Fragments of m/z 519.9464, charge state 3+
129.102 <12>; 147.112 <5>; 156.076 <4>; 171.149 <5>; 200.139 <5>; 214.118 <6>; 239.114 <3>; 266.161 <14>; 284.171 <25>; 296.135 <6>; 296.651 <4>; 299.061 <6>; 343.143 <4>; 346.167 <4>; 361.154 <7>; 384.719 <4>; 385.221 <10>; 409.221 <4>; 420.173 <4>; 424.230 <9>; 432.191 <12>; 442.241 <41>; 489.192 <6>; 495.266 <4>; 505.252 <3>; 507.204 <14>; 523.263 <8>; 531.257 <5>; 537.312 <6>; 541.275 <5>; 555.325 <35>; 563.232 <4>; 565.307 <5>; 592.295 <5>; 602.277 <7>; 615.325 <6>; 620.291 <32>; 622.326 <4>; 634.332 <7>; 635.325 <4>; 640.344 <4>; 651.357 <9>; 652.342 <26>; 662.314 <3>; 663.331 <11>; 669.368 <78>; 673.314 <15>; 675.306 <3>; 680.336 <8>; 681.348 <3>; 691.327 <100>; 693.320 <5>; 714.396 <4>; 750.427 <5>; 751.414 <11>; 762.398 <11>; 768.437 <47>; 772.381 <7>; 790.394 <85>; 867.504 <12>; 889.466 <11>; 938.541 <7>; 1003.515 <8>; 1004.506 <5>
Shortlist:
- KMC[Carbamidomethyl]SLAVVNLGTHK (0.99)
Calculated monoisotopic mass: 1556.8167 Da
Precursor mass error: +0.4 ppm
Share of listed intensity explained: 86%
Bonds covered: 11 of 13
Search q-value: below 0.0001
From protein: Gem-associated protein 4 (GEMIN4, P57678)
Position in protein: 563-576
Species: Homo sapiens
Neutral mass: 1556.817 Da
Order not shown by the fragments: K1-C3
Assigned peaks: 129.102 -> y1-H2O, 147.112 -> y1, 214.118 -> int. VN, 239.114 -> int. TH, 266.161 -> y2-H2O, 284.171 -> y2, 296.135 -> int. GTH, 343.143 -> int. C[Carbamidomethyl]SL-H2O, 346.167 -> b6++, 361.154 -> int. C[Carbamidomethyl]SL, 384.719 -> y7++, 385.221 -> y3, 409.221 -> int. LGTH, 420.173 -> b3, 424.230 -> y4-H2O, 432.191 -> int. C[Carbamidomethyl]SLA, 442.241 -> y4, 489.192 -> b4-H2O, 507.204 -> b4, 537.312 -> y5-H2O, 555.325 -> y5, 592.295 -> a5, 602.277 -> b5-H2O, 620.291 -> b5, 651.357 -> y6-H2O, 652.342 -> y6-NH3, 663.331 -> a6, 669.368 -> y6, 673.314 -> b6-H2O, 691.327 -> b6, 750.427 -> y7-H2O, 751.414 -> y7-NH3, 762.398 -> a7, 768.437 -> y7, 772.381 -> b7-H2O, 790.394 -> b7, 867.504 -> y8, 889.466 -> b8, 938.541 -> y9, 1003.515 -> b9

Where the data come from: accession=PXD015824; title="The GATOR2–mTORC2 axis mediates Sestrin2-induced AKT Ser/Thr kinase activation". The sample material stems from Homo sapiens. The sample: strain: HepG2; material: cell lysate; extract: anti-Flag pull-down; time: 24 h after adenovirus. Protease used: trypsin. Acquisition: HCD on Orbitrap Fusion.